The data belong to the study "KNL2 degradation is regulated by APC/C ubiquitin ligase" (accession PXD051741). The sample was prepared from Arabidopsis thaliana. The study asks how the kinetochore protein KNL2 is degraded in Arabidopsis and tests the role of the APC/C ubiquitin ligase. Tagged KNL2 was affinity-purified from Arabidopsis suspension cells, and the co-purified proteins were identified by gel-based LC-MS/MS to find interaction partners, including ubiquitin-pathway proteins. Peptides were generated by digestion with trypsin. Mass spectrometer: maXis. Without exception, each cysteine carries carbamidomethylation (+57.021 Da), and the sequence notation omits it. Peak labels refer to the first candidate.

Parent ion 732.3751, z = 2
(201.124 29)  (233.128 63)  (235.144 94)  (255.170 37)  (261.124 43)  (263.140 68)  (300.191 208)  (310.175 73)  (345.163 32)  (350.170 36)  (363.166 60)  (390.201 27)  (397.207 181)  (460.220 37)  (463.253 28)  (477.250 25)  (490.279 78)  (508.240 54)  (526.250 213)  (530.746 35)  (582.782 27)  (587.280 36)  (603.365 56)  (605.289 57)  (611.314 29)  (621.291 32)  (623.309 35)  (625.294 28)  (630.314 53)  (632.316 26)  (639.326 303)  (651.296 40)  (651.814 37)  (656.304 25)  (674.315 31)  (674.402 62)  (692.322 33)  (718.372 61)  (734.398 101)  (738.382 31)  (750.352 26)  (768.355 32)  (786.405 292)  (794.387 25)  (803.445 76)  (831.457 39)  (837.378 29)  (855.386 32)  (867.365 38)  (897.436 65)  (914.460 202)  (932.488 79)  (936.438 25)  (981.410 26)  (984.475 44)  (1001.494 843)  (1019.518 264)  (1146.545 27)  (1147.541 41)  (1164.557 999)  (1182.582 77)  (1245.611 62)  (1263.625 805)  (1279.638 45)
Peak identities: y2 +YK 310.175, y3 +S 397.207, y4 +E 526.250, y6 +FL 786.405, y7 +Q 914.460, y8 +S 1001.494, y9 +Y 1164.557, y9(2+) 582.782, y10 +V 1263.625, y10(2+) 632.316, b2 +TV 201.124, b3 +V 300.191, b4 +Y 463.253, y4-H2O 508.240, y7-NH3 897.436, y8-NH3 984.475, y9-H2O 1146.545, y10-H2O 1245.611, y10-H2O(2+) 623.309, internal-VY-CO 235.144, internal-VY 263.140, internal-VYS 350.170, internal-SQF 363.166, internal-FLE 390.201
First choice: TVVYSQFLESYK (almost certain, 99%)
Mods: none | Molecular formula: C69H102N14O21 | Calculated mass: 1462.7344 Da | Precursor mass error: +0.9 ppm | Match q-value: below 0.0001 | Taxon: Arabidopsis thaliana | Stretches of unproven order: T1-V2, F7-L8, Y11-K12